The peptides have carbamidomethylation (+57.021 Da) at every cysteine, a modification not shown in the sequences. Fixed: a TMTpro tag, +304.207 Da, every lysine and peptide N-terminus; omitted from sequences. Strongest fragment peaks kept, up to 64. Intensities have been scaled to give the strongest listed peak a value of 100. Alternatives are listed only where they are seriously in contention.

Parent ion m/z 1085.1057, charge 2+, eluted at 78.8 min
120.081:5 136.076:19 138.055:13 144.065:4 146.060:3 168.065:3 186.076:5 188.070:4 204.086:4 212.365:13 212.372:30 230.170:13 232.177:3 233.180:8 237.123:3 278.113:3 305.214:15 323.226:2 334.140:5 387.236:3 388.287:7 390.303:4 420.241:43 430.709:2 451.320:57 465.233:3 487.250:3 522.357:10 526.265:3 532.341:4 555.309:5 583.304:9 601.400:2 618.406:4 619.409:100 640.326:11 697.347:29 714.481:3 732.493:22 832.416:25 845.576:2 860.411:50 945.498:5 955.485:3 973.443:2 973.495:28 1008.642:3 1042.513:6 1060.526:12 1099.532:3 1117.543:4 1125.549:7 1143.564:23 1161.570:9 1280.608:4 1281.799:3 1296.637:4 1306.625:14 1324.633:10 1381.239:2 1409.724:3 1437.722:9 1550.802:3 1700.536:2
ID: DYGGYLSTYILPAK
P(correct): 99%
Molecular formula: C90[13C]14H159N17[15N]4O28
Monoisotopic mass: 2168.2015 Da
Backbone bonds with an ion: 13 of 13
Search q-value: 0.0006
Protein match: A-type potassium channel modulatory protein DPP6 (Dpp6, P46101)
Position in protein: 706-719
Organism: Rattus norvegicus
Order not fixed by the main ion series: none
Peak annotations:
451.320 y1
522.357 y2
619.409 y3
732.493 y4
845.576 y5
1008.642 y6
420.241 b1
583.304 b2
640.326 b3
697.347 b4
860.411 b5
973.495 b6
1060.526 b7
1161.570 b8
1324.633 b9
1437.722 b10
1550.802 b11
601.400 y3-H2O
714.481 y4-H2O
955.485 b6-H2O
1042.513 b7-H2O
1143.564 b8-H2O
1306.625 b9-H2O
555.309 a2
832.416 a5
945.498 a6
1296.637 a9
1409.724 a10
278.113 int. YGG
465.233 int. YLST
136.076 Imm-Y
305.214 whole tag

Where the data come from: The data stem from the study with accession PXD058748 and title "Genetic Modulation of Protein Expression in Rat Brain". Derived from Rattus norvegicus. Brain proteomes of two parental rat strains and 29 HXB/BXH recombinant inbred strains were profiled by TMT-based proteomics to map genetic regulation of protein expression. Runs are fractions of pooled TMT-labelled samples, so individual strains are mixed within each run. Experimental condition: material: whole brain. The proteins underwent trypsin digestion. Tandem mass spectra were obtained on Orbitrap Fusion by means of HCD fragmentation.